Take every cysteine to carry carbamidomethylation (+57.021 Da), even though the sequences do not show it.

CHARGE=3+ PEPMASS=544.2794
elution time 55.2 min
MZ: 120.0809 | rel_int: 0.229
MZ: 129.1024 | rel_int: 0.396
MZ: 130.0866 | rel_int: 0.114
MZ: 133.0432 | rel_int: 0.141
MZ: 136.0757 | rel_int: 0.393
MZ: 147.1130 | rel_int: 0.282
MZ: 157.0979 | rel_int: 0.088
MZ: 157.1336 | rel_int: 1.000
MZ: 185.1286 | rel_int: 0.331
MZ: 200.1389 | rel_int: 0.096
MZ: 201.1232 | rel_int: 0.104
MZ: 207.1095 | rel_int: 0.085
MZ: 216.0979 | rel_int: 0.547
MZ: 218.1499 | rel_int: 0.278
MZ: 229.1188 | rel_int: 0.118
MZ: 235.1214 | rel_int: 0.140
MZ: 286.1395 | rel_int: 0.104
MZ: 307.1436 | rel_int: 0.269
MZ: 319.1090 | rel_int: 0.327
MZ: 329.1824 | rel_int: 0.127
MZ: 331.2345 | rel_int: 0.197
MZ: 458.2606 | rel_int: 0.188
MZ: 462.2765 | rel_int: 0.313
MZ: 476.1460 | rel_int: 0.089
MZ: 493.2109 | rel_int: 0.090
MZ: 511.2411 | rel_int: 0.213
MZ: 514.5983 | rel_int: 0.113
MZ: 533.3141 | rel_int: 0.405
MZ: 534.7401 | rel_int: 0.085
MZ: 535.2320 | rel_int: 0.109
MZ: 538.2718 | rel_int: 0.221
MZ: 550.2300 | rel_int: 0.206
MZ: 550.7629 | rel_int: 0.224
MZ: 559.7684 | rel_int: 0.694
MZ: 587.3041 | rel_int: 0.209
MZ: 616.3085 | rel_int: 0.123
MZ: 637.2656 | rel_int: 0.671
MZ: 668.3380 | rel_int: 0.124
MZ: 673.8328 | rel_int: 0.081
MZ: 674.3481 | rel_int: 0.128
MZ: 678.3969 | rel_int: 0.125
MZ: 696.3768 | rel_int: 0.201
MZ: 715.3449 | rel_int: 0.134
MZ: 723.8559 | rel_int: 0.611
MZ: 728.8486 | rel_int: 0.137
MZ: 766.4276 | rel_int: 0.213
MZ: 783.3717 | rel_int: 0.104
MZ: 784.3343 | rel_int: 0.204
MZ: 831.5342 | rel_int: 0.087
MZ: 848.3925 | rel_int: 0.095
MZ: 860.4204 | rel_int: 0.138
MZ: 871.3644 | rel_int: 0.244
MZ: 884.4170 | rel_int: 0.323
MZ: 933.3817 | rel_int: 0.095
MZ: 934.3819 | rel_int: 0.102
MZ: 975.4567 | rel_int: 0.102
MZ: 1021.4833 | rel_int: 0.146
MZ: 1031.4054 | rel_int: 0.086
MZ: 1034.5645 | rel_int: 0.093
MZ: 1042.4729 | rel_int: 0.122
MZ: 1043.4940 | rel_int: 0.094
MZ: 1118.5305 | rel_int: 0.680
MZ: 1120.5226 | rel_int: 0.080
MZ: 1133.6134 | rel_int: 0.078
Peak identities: 147.1130 = y1; 307.1436 = y2; 668.3380 = y5; 783.3717 = y6; 884.4170 = y7; 1021.4833 = y8; 511.2411 = y8²⁺; 1118.5305 = y9; 559.7684 = y9²⁺; 616.3085 = y10²⁺; 723.8559 = y12²⁺; 185.1286 = b2; 129.1024 = y1-H2O; 130.0866 = y1-NH3; 550.7629 = y9-H2O²⁺; 715.3449 = y12-NH3²⁺; 157.1336 = a2; 538.2718 = p-H2O³⁺; 216.0979 = internal TN; 235.1214 = internal PH; 329.1824 = internal LTN; 120.0809 = F immonium; 133.0432 = C(cam) immonium
Rank 1: ALTNLPHTDFTLCK (confidence 99%)
Molecular formula: C72H115N19O22S
Theoretical neutral mass: 1629.8185 Da
Matched intensity: 51%
Bonds covered: 9 of 13
Protein match: Eukaryotic translation initiation factor 3 subunit K (Eif3k, Q9DBZ5)
Residues: 73-86
Organism: Mus musculus
Order taken from the database: A1-L2, T3-N4, F10-L12

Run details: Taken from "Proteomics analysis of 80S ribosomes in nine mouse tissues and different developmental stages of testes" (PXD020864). The origin of the sample is Mus musculus. Digested with trypsin. Note that the data were acquired on Orbitrap Fusion Lumos with HCD fragmentation.